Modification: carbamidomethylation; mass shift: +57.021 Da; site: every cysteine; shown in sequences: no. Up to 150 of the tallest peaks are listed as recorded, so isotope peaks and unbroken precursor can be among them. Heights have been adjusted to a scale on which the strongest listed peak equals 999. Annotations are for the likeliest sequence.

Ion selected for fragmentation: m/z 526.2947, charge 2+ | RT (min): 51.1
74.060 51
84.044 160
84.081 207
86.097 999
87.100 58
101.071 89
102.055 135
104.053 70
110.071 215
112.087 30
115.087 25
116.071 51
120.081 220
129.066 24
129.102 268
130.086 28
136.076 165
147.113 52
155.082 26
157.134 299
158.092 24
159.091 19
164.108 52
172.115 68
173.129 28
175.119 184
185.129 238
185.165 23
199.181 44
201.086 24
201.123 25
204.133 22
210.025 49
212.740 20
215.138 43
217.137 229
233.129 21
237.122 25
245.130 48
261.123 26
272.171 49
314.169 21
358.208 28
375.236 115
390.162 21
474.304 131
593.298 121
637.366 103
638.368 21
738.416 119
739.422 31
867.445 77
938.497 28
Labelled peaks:
| m/z | ion |
|---|---|
| 74.060 | imm T |
| 84.044 | imm E-18 |
| 86.097 | imm L/I |
| 87.100 | imm L/I M+1 |
| 102.055 | imm E |
| 112.087 | imm R-17 |
| 136.076 | imm Y |
| 157.134 | a2 |
| 158.092 | y1-17 |
| 173.129 | int. SL-28 |
| 175.119 | y1 |
| 185.129 | b2 |
| 201.086 | int. AE |
| 201.123 | int. SL |
| 314.169 | b3 |
| 358.208 | y3-17 |
| 375.236 | y3 |
| 474.304 | y4 |
| 637.366 | y5 |
| 638.368 | y5 M+1 |
| 738.416 | y6 |
| 739.422 | y6 M+1 |
| 938.497 | y8 |
Match: LAETYVSLR
P(correct): 0.99
PTMs: none; Elemental formula: C47H78N12O15; Matched intensity: 57%; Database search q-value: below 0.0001; Source protein: DNA replication licensing factor MCM6 (BN1205_069990, A0A125YGJ7); Position in protein: 699-707; Precursor neutral mass: 1050.575 Da; Order not fixed by the main ion series: S7-L8

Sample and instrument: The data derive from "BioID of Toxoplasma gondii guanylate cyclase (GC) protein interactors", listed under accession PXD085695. Sample organism: Toxoplasma gondii RH. Proteins were proteolysed with trypsin. Measured on Q Exactive.